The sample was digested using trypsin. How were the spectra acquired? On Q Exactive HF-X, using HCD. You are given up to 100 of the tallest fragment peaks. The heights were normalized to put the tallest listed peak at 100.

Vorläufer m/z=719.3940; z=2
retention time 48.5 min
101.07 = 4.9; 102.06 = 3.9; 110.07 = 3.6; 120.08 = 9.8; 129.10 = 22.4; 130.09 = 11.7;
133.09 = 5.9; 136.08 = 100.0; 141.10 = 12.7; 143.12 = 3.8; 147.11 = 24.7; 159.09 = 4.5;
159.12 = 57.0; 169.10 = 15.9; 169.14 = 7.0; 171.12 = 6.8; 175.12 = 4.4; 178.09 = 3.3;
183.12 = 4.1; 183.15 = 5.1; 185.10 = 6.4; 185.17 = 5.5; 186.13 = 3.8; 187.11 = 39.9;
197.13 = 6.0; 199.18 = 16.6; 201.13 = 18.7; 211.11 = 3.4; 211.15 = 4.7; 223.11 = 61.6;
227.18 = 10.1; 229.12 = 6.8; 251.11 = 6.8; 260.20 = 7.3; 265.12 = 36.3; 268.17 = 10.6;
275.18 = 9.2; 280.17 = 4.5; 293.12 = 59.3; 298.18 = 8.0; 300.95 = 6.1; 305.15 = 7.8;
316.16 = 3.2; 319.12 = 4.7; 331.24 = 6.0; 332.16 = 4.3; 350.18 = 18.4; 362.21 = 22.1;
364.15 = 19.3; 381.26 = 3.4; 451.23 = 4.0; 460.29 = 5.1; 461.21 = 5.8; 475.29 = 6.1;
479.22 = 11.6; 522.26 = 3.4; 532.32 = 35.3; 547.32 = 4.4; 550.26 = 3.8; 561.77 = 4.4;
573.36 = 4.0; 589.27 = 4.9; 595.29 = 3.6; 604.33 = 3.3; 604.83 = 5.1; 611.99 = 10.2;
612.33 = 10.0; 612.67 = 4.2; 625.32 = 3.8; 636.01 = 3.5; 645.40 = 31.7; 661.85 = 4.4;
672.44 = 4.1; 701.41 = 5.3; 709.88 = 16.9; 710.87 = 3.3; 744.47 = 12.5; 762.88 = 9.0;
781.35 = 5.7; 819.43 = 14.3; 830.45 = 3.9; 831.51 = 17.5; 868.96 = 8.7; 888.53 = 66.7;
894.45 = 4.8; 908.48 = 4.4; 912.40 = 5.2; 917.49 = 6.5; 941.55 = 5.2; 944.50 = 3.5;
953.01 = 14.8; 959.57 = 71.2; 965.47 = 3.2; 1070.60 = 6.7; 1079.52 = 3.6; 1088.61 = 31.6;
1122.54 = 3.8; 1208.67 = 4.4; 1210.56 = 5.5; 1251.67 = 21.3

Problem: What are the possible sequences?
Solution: {"SVYEAGSVLGLSGAK": 0.99}

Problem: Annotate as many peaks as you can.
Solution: 147.11 = y1, 275.18 = y3, 362.21 = y4, 475.29 = y5, 532.32 = y6, 645.40 = y7, 744.47 = y8, 831.51 = y9, 888.53 = y10, 959.57 = y11, 1088.61 = y12, 1251.67 = y13, 187.11 = b2, 350.18 = b3, 479.22 = b4, 550.26 = b5, 129.10 = y1-H2O, 130.09 = y1-NH3, 201.13 = y2-NH3, 941.55 = y11-H2O, 1070.60 = y12-H2O, 169.10 = b2-H2O, 332.16 = b3-H2O, 461.21 = b4-H2O, 589.27 = b6-H2O, 159.12 = a2, 451.23 = a4, 522.26 = a5, 710.87 = precursor-NH3++, 143.12 = internal LG-CO, 171.12 = internal LG, 265.12 = internal YE-CO, 293.12 = internal YE, 364.15 = internal YEA, 102.06 = immonium E, 136.08 = immonium Y
Likely co-fragmented peptide: DISPLMADGEAYR, charge 2, m/z 719.35; its peaks: 175.12 = y1, 229.12 = b2, 316.16 = b3, 595.29 = y5, 781.35 = y7, 912.40 = y8, 1122.54 = y10